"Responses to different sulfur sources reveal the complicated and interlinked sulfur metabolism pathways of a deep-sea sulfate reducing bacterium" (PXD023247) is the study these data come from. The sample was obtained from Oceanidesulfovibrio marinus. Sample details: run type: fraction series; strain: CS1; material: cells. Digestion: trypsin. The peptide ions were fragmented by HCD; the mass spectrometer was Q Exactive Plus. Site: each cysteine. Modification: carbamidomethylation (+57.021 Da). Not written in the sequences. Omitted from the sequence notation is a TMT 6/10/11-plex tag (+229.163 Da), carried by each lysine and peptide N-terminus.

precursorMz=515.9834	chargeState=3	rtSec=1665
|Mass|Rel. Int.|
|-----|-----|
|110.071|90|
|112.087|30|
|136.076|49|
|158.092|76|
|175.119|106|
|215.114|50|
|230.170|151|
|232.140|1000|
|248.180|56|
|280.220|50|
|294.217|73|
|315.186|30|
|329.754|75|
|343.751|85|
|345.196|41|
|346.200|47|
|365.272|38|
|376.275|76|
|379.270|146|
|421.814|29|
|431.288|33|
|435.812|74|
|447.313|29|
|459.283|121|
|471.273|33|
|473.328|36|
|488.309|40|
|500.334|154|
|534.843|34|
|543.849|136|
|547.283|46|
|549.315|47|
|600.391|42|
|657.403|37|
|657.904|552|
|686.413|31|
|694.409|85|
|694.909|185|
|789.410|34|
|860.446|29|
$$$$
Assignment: KVALESLDGR
Confidence: high
Elemental formula: C62[13C]8H122N16[15N]2O20 | Error: -0.5 ppm | Share of listed intensity explained: 70% | Cleavages seen: 9 of 9 | Source protein: HEAT repeat domain-containing protein (DQK91_12870, A0A6P1ZFV3) | Location: 499-508 | Stretches of unproven order: none
Fragment annotation: 112.087 is immonium R-NH3; 158.092 is y1-NH3; 175.119 is y1; 215.114 is y2-NH3; 230.170 is cleaved tag; 232.140 is y2; 294.217 is b1 2+; 343.751 is b2 2+; 379.270 is b3 2+; 435.812 is b4 2+; 500.334 is b5 2+; 534.843 is b6-H2O 2+; 543.849 is b6 2+; 547.283 is y5; 600.391 is b7 2+; 657.904 is b8 2+; 686.413 is b9 2+; 789.410 is y7; 860.446 is y8